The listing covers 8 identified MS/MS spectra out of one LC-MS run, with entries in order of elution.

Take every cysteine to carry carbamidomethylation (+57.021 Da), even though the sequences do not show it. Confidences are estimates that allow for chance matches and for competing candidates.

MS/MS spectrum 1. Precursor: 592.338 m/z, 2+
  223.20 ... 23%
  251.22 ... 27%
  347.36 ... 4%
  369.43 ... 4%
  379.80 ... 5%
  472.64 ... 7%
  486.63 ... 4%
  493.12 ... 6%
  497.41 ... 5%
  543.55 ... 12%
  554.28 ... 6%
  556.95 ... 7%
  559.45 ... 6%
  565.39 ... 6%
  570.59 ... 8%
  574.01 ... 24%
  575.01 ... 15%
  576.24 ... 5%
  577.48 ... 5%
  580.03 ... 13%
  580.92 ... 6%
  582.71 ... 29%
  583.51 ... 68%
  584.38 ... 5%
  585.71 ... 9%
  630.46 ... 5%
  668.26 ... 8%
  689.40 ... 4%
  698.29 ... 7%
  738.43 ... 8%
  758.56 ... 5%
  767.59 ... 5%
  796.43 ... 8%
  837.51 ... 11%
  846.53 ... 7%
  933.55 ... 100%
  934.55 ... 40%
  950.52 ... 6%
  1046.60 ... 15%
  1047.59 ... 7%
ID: HISSEAIVLSK
Confidence: 0.99
Calculated monoisotopic mass: 1182.6608 Da
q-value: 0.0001
Peaks accounted for:
223.20: a2
251.22: b2
347.36: y3
554.28: b5
559.45: y5
583.51: precursor-18^2
630.46: y6
738.43: b7
837.51: b8
846.53: y8
933.55: y9
934.55: y9 isotope
950.52: b9
1046.60: y10
1047.59: y10 isotope

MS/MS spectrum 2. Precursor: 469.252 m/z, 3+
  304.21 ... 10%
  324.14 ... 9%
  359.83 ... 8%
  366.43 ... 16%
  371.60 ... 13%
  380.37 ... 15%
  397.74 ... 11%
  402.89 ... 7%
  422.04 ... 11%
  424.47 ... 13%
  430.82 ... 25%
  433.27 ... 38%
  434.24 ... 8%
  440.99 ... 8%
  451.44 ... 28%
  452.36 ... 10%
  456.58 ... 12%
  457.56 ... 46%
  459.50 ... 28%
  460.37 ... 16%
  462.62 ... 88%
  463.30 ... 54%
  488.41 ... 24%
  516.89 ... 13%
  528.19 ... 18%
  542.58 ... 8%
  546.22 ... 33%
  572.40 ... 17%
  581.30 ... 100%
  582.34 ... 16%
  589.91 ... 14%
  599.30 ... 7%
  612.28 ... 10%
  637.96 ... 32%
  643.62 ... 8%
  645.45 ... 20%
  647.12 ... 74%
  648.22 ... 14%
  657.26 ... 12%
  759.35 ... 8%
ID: LNKGQAFTLEER
Confidence: 0.99
Calculated monoisotopic mass: 1404.7361 Da
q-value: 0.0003
Peaks accounted for:
304.21: y2
324.14: y5^2
380.37: b7^2
397.74: y6^2
430.82: b8^2
433.27: y3 or y7^2
463.30: precursor-18^3
528.19: y4-18
546.22: y4
589.91: y10^2
612.28: b6
647.12: y5 or y11^2
759.35: b7

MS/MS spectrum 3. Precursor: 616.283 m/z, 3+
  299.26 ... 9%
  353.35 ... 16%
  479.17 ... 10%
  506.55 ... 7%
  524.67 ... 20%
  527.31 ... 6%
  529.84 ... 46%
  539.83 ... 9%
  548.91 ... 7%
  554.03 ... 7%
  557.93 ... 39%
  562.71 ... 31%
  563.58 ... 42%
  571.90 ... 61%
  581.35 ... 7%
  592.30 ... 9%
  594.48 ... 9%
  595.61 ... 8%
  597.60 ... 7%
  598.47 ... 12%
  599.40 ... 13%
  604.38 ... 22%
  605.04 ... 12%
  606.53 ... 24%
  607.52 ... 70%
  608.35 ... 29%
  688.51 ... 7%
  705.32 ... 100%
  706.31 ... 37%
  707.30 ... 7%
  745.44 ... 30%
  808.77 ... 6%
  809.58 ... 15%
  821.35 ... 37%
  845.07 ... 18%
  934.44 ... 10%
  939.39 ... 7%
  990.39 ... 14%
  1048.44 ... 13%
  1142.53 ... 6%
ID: GTAQNCPGDKLPDKWC
Confidence: 0.90
Calculated monoisotopic mass: 1845.8138 Da
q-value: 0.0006
Peaks accounted for:
353.35: y5^2
562.71: b11-18^2
563.58: y14^3 or b11-17^2
571.90: b11^2
597.60: y15^3
599.40: y10-18^2
688.51: y11^2
705.32: y5
706.31: y5 isotope
745.44: y12^2
809.58: y13^2
845.07: y14^2
1142.53: b11

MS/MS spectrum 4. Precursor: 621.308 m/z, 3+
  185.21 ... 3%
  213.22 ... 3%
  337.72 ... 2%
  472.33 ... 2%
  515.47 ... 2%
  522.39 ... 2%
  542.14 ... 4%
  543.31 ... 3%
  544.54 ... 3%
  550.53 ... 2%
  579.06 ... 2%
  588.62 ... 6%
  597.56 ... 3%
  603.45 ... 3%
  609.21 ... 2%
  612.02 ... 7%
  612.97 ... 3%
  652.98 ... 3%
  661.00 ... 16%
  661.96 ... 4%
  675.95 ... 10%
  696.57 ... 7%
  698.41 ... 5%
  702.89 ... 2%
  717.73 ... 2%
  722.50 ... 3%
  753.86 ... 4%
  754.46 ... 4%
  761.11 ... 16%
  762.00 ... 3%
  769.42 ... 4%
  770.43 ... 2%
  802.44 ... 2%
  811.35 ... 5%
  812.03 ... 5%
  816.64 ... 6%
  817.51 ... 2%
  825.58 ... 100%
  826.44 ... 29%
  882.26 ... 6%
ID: VIEEAPSTFVDPDMRR
Confidence: 0.90
Calculated monoisotopic mass: 1860.9040 Da
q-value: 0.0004
Peaks accounted for:
185.21: a2
213.22: b2
542.14: b5
661.00: y11^2
696.57: y12^2
761.11: y13^2
825.58: y14^2

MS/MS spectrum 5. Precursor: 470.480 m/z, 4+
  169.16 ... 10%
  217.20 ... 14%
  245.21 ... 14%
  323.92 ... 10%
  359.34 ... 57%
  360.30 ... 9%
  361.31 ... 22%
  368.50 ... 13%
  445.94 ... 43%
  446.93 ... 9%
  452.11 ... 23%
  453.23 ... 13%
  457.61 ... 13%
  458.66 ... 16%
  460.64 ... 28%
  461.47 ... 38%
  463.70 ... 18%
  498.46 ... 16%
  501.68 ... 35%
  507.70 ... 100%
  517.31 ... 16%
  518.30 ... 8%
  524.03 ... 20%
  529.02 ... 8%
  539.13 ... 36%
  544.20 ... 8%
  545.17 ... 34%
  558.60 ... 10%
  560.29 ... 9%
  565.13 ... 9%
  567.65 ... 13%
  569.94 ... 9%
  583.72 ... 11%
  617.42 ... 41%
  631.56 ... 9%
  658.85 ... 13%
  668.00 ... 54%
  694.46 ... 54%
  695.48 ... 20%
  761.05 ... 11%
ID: DMIVMHHNVGVTWPDK
Confidence: 0.90
Calculated monoisotopic mass: 1877.8917 Da
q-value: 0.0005
Peaks accounted for:
245.21: y2-17
323.92: y5^2
359.34: y3
445.94: b12^3
507.70: b13^3 or y13^3
539.13: b9^2
545.17: y4
567.65: b10^2 or y10-18^2
617.42: b11^2
658.85: b12-18^2
668.00: b12^2
761.05: b13^2

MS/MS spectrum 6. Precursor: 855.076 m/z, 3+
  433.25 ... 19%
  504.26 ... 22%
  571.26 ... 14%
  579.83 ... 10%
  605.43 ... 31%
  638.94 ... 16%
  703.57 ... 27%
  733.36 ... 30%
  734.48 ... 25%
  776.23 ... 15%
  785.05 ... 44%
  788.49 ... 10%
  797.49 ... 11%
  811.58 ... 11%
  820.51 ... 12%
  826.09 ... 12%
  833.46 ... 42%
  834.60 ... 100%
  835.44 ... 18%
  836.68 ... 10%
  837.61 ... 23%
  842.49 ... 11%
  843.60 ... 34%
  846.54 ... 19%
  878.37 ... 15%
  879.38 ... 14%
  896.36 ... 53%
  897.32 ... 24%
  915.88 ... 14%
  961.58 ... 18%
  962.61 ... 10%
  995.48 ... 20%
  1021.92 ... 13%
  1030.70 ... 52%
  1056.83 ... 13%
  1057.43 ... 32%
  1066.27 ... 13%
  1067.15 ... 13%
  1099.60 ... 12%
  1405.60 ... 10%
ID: IPFGGYVVQGSNGEYVYQTAEER
Confidence: 0.90
Calculated monoisotopic mass: 2562.2027 Da
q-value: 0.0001
Peaks accounted for:
433.25: y3
504.26: y4
579.83: y9^2
605.43: y5
638.94: b13^2
703.57: b14^2
733.36: y6
785.05: b15^2
833.46: b8
834.60: b16^2
878.37: y7-18
896.36: y7
897.32: y7 isotope
915.88: b17^2 or y16^2
961.58: b9
962.61: b9 isotope
995.48: y8
1030.70: b19^2
1066.27: b20^2 or y19-18^2
1405.60: b14

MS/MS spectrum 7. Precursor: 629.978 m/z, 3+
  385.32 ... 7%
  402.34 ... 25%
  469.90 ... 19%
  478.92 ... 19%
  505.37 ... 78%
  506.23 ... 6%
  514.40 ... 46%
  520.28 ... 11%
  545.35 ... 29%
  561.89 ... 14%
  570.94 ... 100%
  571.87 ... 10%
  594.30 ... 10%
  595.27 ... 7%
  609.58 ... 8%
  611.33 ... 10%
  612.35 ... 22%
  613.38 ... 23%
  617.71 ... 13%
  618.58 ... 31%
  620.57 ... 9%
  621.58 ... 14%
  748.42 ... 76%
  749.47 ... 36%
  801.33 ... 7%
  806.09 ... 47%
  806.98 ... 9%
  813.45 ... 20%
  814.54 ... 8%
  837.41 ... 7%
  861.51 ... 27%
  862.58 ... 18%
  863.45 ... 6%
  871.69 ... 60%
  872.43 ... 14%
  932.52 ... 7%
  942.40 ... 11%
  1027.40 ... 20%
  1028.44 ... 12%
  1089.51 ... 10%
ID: HPQSEEFTALIDELMK
Confidence: 0.90
Calculated monoisotopic mass: 1886.9084 Da
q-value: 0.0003
Peaks accounted for:
469.90: b8-18^2
478.92: b8^2
505.37: b9-18^2
514.40: b9^2
520.28: y4
561.89: b10-18^2
570.94: b10^2
618.58: b11-18^2
748.42: y6
806.09: b14^2
837.41: b7-18
861.51: y7
862.58: y7 isotope
871.69: b15^2
932.52: y8
1027.40: b9
1028.44: b9 isotope

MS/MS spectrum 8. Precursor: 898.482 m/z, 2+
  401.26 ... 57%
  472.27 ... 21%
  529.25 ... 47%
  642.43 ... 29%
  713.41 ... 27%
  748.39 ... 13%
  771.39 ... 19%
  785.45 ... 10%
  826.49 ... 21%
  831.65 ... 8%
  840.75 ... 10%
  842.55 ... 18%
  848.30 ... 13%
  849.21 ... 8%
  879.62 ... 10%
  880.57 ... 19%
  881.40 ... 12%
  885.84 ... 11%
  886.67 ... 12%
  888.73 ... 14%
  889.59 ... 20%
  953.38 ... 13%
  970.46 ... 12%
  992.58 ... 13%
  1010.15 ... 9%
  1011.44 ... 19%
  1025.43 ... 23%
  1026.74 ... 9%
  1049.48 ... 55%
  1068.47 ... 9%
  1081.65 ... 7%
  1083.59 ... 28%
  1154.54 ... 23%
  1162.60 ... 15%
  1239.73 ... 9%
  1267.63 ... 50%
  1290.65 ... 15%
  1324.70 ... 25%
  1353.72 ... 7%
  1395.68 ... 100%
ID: (+42.01)-TSLVGNVIQAEIGAPER
Confidence: 0.99
Calculated monoisotopic mass: 1794.9476 Da
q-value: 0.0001
Peaks accounted for:
401.26: y3
472.27: y4
529.25: y5
642.43: y6
713.41: b7
771.39: y7
826.49: b8
842.55: y8
889.59: precursor-18^2
953.38: y9-17
970.46: y9
1025.43: b10
1083.59: y10
1154.54: b11
1239.73: a12
1267.63: b12
1324.70: b13
1353.72: y13
1395.68: b14

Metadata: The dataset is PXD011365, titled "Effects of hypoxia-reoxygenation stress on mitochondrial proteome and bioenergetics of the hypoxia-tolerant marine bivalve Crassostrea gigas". The biological material was derived from Magallana gigas. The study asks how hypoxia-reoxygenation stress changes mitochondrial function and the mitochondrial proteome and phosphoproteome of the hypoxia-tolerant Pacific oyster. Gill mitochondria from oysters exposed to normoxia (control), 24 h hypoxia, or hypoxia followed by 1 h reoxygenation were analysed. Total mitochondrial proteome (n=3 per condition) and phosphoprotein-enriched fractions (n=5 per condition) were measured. Gill mitochondria isolated; total proteins separated by 1D PAGE and in-gel trypsin digested (LTQ Orbitrap Classic), or phosphoproteins enriched with Pro-Q Diamond, short 1D PAGE cleanup, in-gel digestion, StageTips; C18 nanoLC, data-dependent CID MS/MS on LTQ Orbitrap Velos. Sample details: material: gill mitochondria; extract: phosphoprotein-enriched mitochondrial proteins. The peptides come from proteins digested with trypsin. Fragmented using CID. Low-resolution MS/MS; allow 0.5 m/z on fragment masses.